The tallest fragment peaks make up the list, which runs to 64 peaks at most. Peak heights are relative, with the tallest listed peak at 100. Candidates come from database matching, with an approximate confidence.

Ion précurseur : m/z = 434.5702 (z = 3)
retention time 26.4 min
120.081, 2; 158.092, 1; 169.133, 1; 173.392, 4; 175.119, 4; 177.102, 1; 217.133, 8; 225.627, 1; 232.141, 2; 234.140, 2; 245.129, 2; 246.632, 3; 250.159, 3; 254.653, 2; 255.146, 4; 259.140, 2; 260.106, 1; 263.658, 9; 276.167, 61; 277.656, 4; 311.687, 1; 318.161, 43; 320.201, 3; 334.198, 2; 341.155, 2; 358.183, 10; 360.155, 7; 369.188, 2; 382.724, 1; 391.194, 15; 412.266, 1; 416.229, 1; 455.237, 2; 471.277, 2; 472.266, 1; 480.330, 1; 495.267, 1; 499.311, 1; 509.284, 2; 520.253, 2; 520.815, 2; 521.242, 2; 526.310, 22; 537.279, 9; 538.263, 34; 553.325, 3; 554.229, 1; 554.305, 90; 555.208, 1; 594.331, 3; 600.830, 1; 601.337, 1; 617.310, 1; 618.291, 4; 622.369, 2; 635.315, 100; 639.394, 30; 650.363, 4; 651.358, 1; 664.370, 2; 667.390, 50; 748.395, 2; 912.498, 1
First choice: NSRPVLPFDTR
Reliability: near certain, 99%
Mods: none; Theoretical neutral mass: 1300.6888 Da; Mass error: -0.0 ppm; Intensity explained: 88%; Backbone bonds with an ion: 9 of 10; Protein match: Carbohydrate acetyl esterase/feruloyl esterase (axe1-6A, A0A0D8FSW6); Residues: 240-250; Observed mass: 1300.689 Da
Fragment assignments:
Imm-F 120.081
y1-17 158.092
y1 175.119
int PF-28 217.133
int PF 245.129
y2-17 259.140
y2 276.167
b5^2 277.656
y5^2 318.161
b6^2 334.198
b3-17 341.155
b3 358.183
int PFD 360.155
b7^2 382.724
y3 391.194
b4 455.237
y4-18 520.253
a5 526.310
b5-17 537.279
y4 538.263
b5 554.305
y10^2 594.331
y5-18 617.310
y5-17 618.291
y5 635.315
a6 639.394
b6-17 650.363
b6 667.390
y6 748.395

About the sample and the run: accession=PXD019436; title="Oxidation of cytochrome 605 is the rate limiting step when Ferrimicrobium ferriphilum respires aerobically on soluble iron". The analysed material came from Ferrimicrobium acidiphilum DSM 19497. Sample conditions: run type: fraction series; strain: DSM 19497; material: cells; fraction: basic reverse phase fraction 10. Cleaved with trypsin. For these measurements the instrument was Orbitrap Fusion and fragmentation was done by HCD.